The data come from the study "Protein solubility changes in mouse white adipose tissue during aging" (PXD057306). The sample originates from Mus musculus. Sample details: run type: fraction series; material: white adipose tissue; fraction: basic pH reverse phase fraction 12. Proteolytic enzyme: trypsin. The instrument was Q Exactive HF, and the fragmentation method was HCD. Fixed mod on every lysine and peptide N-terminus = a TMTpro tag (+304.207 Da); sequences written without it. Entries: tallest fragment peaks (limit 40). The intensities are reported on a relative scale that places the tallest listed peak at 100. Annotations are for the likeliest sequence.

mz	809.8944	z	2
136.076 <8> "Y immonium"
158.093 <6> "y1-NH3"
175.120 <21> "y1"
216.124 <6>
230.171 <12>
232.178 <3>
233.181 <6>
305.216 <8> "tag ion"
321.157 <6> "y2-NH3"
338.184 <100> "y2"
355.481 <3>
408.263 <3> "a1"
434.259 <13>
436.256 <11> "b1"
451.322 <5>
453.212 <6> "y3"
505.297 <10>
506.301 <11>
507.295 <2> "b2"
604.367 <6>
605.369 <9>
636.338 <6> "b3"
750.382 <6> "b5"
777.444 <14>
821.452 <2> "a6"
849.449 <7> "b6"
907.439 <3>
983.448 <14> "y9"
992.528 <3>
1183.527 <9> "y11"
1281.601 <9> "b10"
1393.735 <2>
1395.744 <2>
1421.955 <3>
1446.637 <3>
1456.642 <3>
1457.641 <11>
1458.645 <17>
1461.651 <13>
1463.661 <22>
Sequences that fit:
* MAEGGVTSEDYR | 99%
Modified residues: only the fixed ones
Chemical formula: C61[13C]7H108N16[15N]2O25S
Calculated mass: 1617.7629 Da
Mass error: +7.0 ppm
Intensity explained: 56%
Bond coverage: 8 of 11
Order not fixed by the main ion series: T7-E9